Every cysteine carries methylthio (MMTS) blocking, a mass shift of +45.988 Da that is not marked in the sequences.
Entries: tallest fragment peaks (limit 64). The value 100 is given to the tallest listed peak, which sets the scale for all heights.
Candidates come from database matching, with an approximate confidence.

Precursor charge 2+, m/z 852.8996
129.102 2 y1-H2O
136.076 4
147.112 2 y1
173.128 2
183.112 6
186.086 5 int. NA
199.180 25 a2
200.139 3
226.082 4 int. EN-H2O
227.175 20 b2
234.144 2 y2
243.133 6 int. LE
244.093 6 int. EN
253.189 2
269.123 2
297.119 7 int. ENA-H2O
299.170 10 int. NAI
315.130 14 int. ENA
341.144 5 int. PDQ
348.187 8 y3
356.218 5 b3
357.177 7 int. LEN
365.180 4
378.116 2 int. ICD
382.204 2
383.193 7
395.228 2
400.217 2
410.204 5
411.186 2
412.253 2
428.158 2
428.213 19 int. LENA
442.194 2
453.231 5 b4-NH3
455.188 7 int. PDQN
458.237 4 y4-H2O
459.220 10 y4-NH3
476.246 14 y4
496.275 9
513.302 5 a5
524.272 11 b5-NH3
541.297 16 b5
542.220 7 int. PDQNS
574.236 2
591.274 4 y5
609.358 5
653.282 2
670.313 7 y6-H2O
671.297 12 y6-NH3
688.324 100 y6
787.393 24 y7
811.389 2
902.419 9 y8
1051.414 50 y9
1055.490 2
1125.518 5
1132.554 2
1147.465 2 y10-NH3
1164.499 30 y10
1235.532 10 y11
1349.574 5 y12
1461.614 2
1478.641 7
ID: ILENAICDVPDQNSK (prob. 0.99)
Formula: C70H117N19O26S2 | Calculated mass: 1703.7859 Da | Precursor mass error: -0.7 ppm | Intensity explained: 85% | Source protein: PHD finger protein 3 (PHF3, Q92576) | Protein positions: 435-449 | Organism: Homo sapiens | Observed mass: 1703.785 Da | Stretches of unproven order: none

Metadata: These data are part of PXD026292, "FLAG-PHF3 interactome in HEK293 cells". The sample under study is from Homo sapiens. The sample: strain: HEK293T; material: cells (anti-FLAG immunoprecipitate); time: 48 h after transfection; extract: glycine eluate, trypsin digest. Digestion protease: trypsin. Instrument: Q Exactive; fragmentation: HCD.